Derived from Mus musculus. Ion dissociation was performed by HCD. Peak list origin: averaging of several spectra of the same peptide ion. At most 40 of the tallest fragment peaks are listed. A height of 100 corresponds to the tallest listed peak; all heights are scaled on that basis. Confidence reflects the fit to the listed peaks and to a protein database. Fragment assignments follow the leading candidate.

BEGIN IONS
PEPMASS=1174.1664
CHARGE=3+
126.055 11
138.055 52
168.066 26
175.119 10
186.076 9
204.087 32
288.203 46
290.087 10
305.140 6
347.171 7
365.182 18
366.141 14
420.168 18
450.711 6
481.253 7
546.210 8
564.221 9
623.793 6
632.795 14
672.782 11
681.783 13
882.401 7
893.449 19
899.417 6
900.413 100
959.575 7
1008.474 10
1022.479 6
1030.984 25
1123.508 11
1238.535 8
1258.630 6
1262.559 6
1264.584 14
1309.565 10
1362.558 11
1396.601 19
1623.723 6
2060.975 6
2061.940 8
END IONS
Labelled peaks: y(1) +R 175.12, y(2) +L 288.20, y(7) 893.45, y(8) +D 1008.47, y(9) +D 1123.51, y(10) +D 1238.54, y(11) +A 1309.57, y(12) +S 1396.60, y(14) +NL 1623.72, y(19) 2060.98, y(19) 2+ 1030.98, b(1) +(+144.10)-C(+57.02) 305.14, b(2) +D 420.17, b(4) +GS 564.22, y(6)-NH3 2+ 365.18, y(19)-NH3 2+ 1022.48, b(4)-H2O 546.21, b(7)-H3PO4 900.41, b(7)-H3PO4 2+ 450.71, b(11)-H3PO4 1362.56, b(11)-H3PO4 2+ 681.78
Best hit: (+144.10)-C(+57.02)DGSPRT(+79.97)PPST(+79.97)PPATANLSADDDFQNTDLR
Est. probability: 0.65
Alternatives: (+144.10)-C(+57.02)DGS(+79.97)PRTPPST(+79.97)PPATANLSADDDFQNTDLR - 0.10; (+144.10)-C(+57.02)DGSPRT(+79.97)PPS(+79.97)TPPATANLSADDDFQNTDLR - 0.10
Protein: Deoxynucleoside triphosphate triphosphohydrolase SAMHD1 (Samhd1, Q60710)
Position in protein: 46-75